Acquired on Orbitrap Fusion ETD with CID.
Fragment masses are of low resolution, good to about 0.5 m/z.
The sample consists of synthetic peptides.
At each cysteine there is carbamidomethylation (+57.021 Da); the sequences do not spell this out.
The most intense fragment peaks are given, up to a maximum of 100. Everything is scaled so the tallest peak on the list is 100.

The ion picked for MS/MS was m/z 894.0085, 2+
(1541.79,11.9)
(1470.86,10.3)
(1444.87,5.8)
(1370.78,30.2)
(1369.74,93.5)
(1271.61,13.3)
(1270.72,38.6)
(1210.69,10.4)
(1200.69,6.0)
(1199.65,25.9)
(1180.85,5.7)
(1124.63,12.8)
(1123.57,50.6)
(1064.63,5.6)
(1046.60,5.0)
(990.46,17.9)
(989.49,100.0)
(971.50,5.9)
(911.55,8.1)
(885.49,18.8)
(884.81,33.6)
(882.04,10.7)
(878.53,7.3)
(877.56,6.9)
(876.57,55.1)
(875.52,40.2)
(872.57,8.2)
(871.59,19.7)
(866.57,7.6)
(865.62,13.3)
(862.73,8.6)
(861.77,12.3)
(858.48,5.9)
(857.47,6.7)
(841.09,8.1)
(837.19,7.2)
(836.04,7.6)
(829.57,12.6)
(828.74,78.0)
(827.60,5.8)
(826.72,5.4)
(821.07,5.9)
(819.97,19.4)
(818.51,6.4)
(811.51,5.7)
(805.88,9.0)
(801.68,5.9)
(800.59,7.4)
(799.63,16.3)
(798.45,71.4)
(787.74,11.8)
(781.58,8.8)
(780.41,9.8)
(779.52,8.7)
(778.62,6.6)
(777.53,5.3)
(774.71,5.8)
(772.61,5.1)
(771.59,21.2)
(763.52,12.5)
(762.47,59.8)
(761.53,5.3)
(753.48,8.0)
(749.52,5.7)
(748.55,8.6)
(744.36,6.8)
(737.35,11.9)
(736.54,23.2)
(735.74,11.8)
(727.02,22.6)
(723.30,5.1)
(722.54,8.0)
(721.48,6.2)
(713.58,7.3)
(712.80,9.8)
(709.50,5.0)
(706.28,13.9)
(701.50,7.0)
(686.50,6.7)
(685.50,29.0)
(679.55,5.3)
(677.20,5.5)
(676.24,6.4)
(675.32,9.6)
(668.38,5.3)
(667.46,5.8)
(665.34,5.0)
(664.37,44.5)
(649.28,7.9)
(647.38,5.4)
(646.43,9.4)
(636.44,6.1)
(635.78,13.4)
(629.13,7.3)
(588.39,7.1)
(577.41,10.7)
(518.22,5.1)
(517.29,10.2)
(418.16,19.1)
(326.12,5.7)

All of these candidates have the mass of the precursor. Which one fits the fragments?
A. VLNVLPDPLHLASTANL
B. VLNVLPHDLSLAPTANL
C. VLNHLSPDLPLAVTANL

It is C, VLNHLSPDLPLAVTANL. The b and y ions that match come to 11 for A, 10 for B and 24 for C.

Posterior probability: 99%
Matched peaks:
* 418.16 = y4
* 517.29 = y5
* 588.39 = y6
* 701.50 = y7
* 798.45 = y8
* 911.55 = y9
* 1123.57 = y11
* 1210.69 = y12
* 577.41 = b5
* 664.37 = b6
* 761.53 = b7
* 876.57 = b8
* 989.49 = b9
* 1199.65 = b11
* 1270.72 = b12
* 1369.74 = b13
* 685.50 = b13^2+
* 1470.86 = b14
* 1541.79 = b15
* 771.59 = b15^2+
* 828.74 = b16^2+
* 780.41 = y8-H2O
* 646.43 = b6-H2O
* 744.36 = b7-NH3
* 971.50 = b9-H2O
* 636.44 = a6
* 884.81 = precursor-H2O^2+
* 665.34 = b6 M+1
* 799.63 = y8 M+1
* 877.56 = b8 M+1
* 990.46 = b9 M+1
* 1124.63 = y11 M+1
* 1200.69 = b11 M+1
* 1271.61 = b12 M+1
* 1370.78 = b13 M+1